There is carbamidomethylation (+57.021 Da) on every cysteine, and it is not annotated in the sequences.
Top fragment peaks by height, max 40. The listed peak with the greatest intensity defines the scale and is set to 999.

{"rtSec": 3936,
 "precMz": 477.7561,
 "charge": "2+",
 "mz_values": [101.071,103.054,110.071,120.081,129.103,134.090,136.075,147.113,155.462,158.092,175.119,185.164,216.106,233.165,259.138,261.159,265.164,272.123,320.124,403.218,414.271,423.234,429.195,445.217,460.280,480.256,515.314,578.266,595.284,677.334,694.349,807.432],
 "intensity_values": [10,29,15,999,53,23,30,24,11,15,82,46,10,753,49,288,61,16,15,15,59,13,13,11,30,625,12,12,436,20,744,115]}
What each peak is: 175.119 y1 +R, 423.234 y3 +FT, 480.256 y4 +G, 595.284 y5 +D, 694.349 y6 +V, 807.432 y7 +L, 261.159 b2 +FL, 158.092 y1-NH3, 259.138 y2-NH3, 233.165 a2, 272.123 int(VDG), 320.124 int(DGF), 120.081 imm. F
ID: FLVDGFTR
P(correct): 99%
PTMs: none
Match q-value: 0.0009
Protein match: Dynein heavy chain at 62B (Dhc62B, Q7KVA7)
Residues: 3192-3199
Measured neutral mass: 953.498 Da

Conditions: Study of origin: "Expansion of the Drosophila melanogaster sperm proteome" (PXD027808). The sample originates from Drosophila melanogaster. Conditions of this sample: strain: w1118; material: sperm from seminal vesicles; time: 7 days old; medium: cornmeal medium. Protease for the digest: trypsin. Recorded on Q Exactive.